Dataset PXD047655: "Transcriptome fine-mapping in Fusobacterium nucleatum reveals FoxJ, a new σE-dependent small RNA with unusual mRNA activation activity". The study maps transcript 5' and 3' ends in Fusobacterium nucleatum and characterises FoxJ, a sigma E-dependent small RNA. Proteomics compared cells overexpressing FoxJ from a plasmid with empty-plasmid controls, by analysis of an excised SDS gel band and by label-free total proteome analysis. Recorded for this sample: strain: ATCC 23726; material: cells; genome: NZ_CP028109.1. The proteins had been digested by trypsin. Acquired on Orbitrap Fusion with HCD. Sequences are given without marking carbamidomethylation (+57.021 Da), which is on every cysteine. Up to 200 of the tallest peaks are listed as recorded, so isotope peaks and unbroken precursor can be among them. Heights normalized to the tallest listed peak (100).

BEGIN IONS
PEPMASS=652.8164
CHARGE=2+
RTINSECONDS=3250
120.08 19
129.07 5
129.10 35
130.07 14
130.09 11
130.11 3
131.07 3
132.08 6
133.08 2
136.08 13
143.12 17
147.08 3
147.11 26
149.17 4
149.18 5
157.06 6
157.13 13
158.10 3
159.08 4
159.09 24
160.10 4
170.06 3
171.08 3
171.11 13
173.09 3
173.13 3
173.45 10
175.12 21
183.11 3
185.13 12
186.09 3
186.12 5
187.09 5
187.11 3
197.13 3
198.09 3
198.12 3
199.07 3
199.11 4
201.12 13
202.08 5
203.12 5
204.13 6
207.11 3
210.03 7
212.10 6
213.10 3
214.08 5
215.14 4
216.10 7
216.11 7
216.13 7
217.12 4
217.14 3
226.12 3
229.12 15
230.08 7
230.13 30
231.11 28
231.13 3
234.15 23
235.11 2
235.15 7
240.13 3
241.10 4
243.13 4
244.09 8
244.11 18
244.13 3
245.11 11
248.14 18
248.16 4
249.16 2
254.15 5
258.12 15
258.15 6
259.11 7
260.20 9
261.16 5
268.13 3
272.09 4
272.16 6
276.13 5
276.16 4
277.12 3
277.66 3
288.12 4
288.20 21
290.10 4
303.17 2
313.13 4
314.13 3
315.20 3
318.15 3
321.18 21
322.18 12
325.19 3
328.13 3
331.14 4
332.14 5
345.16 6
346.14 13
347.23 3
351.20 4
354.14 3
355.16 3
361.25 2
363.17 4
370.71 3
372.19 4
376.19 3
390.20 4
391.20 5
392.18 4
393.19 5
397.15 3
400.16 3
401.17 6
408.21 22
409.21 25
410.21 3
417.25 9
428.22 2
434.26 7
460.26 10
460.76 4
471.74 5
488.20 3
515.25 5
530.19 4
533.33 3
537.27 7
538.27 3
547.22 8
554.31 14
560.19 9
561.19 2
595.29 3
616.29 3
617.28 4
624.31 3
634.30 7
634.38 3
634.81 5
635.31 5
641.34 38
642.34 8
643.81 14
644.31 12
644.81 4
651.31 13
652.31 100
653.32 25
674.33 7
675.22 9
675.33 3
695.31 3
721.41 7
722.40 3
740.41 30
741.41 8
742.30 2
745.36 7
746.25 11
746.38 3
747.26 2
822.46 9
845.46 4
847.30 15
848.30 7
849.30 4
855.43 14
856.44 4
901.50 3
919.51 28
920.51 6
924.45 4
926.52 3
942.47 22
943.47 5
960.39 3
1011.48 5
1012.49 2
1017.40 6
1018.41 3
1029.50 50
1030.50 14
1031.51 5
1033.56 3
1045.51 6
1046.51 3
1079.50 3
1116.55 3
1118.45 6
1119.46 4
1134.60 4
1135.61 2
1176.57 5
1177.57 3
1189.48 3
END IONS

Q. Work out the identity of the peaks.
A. 175.12 = y1, 288.20 = y2, 417.25 = y3, 554.31 = y4, 641.34 = y5, 740.41 = y6, 370.71 = y6++, 855.43 = y7, 428.22 = y7++, 942.47 = y8, 471.74 = y8++, 1029.50 = y9, 515.25 = y9++, 1176.57 = y10, 276.13 = b2, 363.17 = b3, 624.31 = y5-NH3, 924.45 = y8-H2O, 1011.48 = y9-H2O, 258.12 = b2-H2O, 259.11 = b2-NH3, 345.16 = b3-H2O, 346.14 = b3-NH3, 547.22 = b5-H2O, 248.14 = a2, 643.81 = p-H2O++, 272.09 = internal-SSD-H2O, 290.10 = internal-SSD, 354.14 = internal-SHE, 120.08 = immonium F, 642.34 = y5 iso1, 644.31 = p-H2O++ iso1, 644.81 = p-H2O++ iso2, 741.41 = y6 iso1, 856.44 = y7 iso1, 943.47 = y8 iso1, 1012.49 = y9-H2O iso1, 1030.50 = y9 iso1, 1031.51 = y9 iso2, 1177.57 = y10 iso1

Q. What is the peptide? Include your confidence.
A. QFSSDVSHELR
Assignment confidence: 0.99

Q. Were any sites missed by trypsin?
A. Zero.

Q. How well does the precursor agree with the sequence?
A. The theoretical m/z is 652.8151, which gives an error of +2.0 ppm.